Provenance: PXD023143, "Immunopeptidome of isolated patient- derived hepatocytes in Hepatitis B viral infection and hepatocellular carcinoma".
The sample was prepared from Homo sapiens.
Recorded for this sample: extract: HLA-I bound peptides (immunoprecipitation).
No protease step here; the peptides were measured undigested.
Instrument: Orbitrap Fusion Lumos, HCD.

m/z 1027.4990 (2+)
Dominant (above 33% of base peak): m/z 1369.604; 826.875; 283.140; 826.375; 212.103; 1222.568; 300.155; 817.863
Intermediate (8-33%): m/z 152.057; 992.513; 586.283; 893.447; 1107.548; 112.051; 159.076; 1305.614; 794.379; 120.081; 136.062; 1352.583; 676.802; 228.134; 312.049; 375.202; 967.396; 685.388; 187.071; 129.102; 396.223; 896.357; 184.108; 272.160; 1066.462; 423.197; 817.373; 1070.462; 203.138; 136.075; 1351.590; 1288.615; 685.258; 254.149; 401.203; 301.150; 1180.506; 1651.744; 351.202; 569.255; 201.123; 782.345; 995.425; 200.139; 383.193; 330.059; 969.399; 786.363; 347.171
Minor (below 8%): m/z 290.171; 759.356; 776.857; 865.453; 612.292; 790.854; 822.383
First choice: DALTNAVAHVDDM[+15.9949]PNALSAL - 99%
PTMs: oxidation on M13; Formula: C86H140N24O32S; Mass error: +2.3 ppm; From protein: Hemoglobin subunit alpha (HBA1, P69905); Precursor neutral mass: 2052.983 Da; Order taken from the database: D1-A2, N5-A6, V7-H9, P14-N15, A19-L20
Marked peaks:
a2 159.08
internal PN-CO 184.11
b2 187.07
internal LS 201.12
y2 203.14
internal PN 212.10
a3 272.16
internal PNA 283.14
y3 290.17
b3 300.16
b4-H2O 383.19
internal PNAL 396.22
b4 401.20
internal AHVD 423.20
b6-NH3 569.26
b6 586.28
y7 685.39
b15-NH3^2+ 782.35
b15^2+ 790.85
b16-H2O^2+ 817.37
b16-NH3^2+ 817.86
b16^2+ 826.38
b16^2+ iso1 826.88
a9 865.45
b9 893.45
b10 992.51
b11 1107.55
b12 1222.57
b13-CH4SO 1305.61
b13-H2O 1351.59
b13-NH3 1352.58
b13 1369.60
b16 1651.74